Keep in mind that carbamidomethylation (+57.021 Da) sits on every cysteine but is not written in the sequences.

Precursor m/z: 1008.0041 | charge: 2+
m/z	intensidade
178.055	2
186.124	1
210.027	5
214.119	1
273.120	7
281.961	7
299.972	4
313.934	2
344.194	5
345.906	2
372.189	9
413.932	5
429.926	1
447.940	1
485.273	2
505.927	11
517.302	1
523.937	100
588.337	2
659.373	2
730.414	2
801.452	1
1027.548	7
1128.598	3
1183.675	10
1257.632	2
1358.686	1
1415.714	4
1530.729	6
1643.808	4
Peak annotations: 214.119 is int AAA, 273.120 is b3+, 344.194 is a4+, 372.189 is b4+, 485.273 is b5+, 517.302 is y4+, 588.337 is y5+, 659.373 is y6+, 730.414 is y7+, 801.452 is y8+, 1027.548 is y10+, 1128.598 is y11+, 1257.632 is y12+, 1358.686 is y13+, 1415.714 is y14+, 1530.729 is y15+, 1643.808 is y16+
Sequence: SANVIN(deam)GTETPEAAAAELQK, probability 99%
Calculated mass: 2013.9855 Da | Intensity explained: 28% | Cleavages seen: 13 of 19

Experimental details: Protein cleavage by trypsin. Instrument for these spectra: Q Exactive.